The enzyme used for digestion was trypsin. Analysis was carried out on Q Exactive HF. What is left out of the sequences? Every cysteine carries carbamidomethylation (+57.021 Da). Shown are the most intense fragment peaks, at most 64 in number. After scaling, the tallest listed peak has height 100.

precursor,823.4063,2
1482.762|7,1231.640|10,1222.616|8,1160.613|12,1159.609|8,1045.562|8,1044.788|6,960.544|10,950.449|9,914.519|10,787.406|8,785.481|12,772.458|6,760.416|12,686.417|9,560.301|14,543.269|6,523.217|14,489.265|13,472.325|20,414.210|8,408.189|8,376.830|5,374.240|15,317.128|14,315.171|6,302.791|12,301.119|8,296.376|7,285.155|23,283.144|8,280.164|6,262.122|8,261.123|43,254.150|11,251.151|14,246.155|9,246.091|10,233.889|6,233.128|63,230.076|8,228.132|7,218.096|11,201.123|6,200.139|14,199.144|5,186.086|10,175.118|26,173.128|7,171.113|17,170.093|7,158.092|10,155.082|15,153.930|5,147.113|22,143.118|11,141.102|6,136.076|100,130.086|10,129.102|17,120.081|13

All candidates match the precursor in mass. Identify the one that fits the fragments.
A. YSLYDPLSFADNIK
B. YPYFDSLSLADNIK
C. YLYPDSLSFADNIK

It is B, YPYFDSLSLADNIK.

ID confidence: 99%
What each peak is: 147.113 (y1 +K), 374.240 (y3 +NI), 489.265 (y4 +D), 560.301 (y5 +A), 760.416 (y7 +SL), 960.544 (y9 +SL), 1222.616 (y11 +FD), 1482.762 (y13 +PY), 261.123 (b2 +YP), 129.102 (y1-H2O), 130.086 (y1-NH3), 543.269 (y5-NH3), 233.128 (a2), 173.128 (internal-SL-CO), 200.139 (internal-NI-CO), 201.123 (internal-SL), 228.132 (internal-NI), 230.076 (internal-DN), 408.189 (internal-PYF), 523.217 (internal-PYFD), 120.081 (F immonium), 136.076 (Y immonium)